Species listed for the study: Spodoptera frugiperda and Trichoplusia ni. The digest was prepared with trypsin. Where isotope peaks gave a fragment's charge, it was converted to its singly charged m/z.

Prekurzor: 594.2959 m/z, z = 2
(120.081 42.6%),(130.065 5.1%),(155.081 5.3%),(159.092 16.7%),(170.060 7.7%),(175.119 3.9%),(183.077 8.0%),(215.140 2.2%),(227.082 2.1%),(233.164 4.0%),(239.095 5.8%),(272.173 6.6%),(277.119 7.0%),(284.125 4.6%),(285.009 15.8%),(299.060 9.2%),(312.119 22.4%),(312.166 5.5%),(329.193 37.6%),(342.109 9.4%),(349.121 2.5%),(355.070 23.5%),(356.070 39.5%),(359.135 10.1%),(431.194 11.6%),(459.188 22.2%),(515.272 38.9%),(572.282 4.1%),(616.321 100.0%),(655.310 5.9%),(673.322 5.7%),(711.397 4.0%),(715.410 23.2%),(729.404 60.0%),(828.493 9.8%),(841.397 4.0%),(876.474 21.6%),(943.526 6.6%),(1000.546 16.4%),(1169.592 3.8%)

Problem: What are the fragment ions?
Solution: 175.119 y1 +R | 272.173 y2 +P | 329.193 y3 +G | 515.272 y4 +W | 616.321 y5 +T | 729.404 y6 +L | 876.474 y7 +F | 183.077 b2 +[Gln->pyro-Glu]-QA | 312.119 b3 +E | 459.188 b4 +F | 673.322 b6 +LT | 312.166 y3-NH3 | 711.397 y6-H2O | 655.310 b6-H2O | 841.397 b7-H2O | 155.081 a2 | 284.125 a3 | 431.194 a4 | 215.140 int(LT) | 277.119 int(EF) | 120.081 immonium F | 159.092 immonium W

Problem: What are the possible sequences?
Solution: [Gln->pyro-Glu]-QAEFLTWGPR [99%]

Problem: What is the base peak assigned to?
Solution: The peak at m/z 616.321 belongs to y5, i.e. the last 5 residues (TWGPR), charge 1+.

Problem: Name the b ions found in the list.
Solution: b2, b3, b4 and b6.